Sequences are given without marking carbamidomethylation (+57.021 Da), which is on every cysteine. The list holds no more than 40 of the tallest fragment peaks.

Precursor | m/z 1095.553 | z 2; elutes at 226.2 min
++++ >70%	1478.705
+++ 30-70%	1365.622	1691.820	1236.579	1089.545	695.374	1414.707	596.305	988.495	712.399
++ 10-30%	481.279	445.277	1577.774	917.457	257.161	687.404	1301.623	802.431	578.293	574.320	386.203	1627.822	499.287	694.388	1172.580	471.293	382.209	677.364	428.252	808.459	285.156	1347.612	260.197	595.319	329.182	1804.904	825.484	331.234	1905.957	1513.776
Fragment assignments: 257.161 a4 | 260.197 y2 | 285.156 b4 | 329.182 TLN internal | 331.234 y3 | 386.203 b5 | 428.252 y4-NH3 | 445.277 y4 | 471.293 a6 | 481.279 b6-H2O | 499.287 b6 | 574.320 y5 | 595.319 b7-H2O | 596.305 b7-NH3 | 687.404 y6 | 694.388 b8-H2O | 695.374 b8-NH3 | 712.399 b8 | 802.431 y7 | 808.459 b9-NH3 | 825.484 b9 | 917.457 y8 | 988.495 y9 | 1089.545 y10 | 1172.580 y11-CH4SO | 1236.579 y11 | 1301.623 y12-CH4SO | 1347.612 y12-H2O | 1365.622 y12 | 1414.707 y13-CH4SO | 1478.705 y13 | 1513.776 y14-CH4SO | 1577.774 y14 | 1627.822 y15-CH4SO | 1691.820 y15 | 1804.904 y16 | 1905.957 y17
Peptide call: GAGVTLNVLEM(+15.99)TADDLENALK, near certain
PTMs: oxidation on M11 | Calculated monoisotopic mass: 2189.0886 Da | Share of listed intensity explained: 95% | Observed mass: 2189.091 Da | Order not shown by the fragments: G1-V4, L20-K21

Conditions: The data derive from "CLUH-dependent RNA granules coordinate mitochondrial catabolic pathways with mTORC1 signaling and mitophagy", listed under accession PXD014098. Sample source (organism): Mus musculus. Proteolysis: trypsin. Fragment spectra were generated by HCD and measured on Q Exactive.